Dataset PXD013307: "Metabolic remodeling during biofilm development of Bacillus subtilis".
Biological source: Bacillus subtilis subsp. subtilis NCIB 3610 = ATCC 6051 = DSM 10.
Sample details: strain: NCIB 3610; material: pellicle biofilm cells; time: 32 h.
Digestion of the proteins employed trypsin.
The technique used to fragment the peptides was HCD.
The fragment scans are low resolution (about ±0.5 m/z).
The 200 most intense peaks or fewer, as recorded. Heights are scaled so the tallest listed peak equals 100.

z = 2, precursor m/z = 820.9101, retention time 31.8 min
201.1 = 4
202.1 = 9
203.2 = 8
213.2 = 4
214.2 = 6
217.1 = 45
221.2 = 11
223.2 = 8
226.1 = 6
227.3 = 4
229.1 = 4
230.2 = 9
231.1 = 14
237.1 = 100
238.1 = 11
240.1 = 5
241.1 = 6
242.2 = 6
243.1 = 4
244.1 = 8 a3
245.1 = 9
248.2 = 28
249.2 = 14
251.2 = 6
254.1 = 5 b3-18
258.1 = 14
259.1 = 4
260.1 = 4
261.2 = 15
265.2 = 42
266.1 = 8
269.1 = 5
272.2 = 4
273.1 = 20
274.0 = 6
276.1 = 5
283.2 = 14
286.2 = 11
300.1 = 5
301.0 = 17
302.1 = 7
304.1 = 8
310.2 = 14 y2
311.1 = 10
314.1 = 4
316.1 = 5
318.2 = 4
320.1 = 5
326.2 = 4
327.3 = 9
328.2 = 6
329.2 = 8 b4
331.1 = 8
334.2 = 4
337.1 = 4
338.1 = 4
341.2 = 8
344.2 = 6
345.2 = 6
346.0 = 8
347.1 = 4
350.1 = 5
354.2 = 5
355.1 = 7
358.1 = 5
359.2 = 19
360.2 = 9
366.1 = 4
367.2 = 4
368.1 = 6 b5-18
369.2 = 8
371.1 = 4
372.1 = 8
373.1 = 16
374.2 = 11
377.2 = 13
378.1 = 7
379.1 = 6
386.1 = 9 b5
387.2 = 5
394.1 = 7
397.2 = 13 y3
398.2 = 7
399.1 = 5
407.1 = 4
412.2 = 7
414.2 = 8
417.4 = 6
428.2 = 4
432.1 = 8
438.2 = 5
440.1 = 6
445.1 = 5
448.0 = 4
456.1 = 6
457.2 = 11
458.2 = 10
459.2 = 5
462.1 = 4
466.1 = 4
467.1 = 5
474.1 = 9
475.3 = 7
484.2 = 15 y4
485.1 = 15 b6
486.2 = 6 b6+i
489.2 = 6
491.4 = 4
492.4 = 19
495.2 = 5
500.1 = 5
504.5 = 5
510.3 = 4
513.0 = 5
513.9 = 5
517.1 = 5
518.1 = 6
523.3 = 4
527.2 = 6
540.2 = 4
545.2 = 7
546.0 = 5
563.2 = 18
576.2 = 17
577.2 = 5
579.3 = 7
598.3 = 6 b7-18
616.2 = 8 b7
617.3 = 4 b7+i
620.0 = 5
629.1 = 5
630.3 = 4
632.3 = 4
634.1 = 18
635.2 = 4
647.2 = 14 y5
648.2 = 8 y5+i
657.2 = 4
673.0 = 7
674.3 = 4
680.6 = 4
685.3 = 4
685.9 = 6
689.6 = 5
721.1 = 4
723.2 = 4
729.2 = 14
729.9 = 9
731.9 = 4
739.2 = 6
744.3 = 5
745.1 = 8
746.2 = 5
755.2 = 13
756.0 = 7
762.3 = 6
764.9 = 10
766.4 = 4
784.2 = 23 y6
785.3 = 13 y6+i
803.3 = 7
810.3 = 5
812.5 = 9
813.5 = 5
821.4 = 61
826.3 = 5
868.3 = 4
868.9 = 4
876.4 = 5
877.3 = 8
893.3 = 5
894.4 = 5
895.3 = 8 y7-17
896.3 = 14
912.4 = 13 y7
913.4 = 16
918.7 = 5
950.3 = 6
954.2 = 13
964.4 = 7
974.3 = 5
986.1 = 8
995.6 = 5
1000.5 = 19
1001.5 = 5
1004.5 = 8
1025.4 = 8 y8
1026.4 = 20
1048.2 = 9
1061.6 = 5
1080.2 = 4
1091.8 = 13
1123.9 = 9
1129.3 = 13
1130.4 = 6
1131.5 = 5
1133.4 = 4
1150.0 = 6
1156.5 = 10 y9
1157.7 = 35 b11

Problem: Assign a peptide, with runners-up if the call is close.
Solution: LASGGVMLQHYSSYK
Confidence: secure

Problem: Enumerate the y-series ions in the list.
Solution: y2, y3, y4, y5, y6, y7, y8 and y9.

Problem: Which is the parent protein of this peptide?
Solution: N-acetyl-S-alkylcysteine monooxygenase (cmoO, O34846), residues 72 to 86.

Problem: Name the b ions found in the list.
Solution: b4, b5, b6, b7 and b11.